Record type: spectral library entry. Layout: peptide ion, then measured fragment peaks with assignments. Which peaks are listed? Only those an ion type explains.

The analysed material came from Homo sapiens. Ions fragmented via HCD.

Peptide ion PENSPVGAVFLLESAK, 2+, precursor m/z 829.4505
(120.08 33) "F immonium"
(129.10 53) "y1-H2O+"
(130.09 27) "y1-NH3+"
(147.11 98) "y1+"
(199.11 339) "a2+"
(202.08 59) "NS internal"
(227.11 604) "b2+"
(254.15 51) "PVG internal"
(305.19 198) "y3+"
(341.15 477) "b3+"
(400.19 56) "a4+"
(410.17 203) "b4-H2O+"
(428.18 445) "b4+"
(434.23 58) "y4+"
(529.31 239) "y5-H2O+"
(547.32 103) "y5+"
(615.86 104) "y12++"
(660.39 77) "y6+"
(807.46 199) "y7+"
(820.44 60) "precursor-H2O++"
(820.94 291) "precursor-NH3++"
(834.41 71) "b9-NH3+"
(906.54 215) "y8+"
(1034.60 520) "y10+"
(1133.66 172) "y11+"
(1230.72 999) "y12+"
(1317.75 222) "y13+"
(1431.79 238) "y14+"
How sure: confident, 99%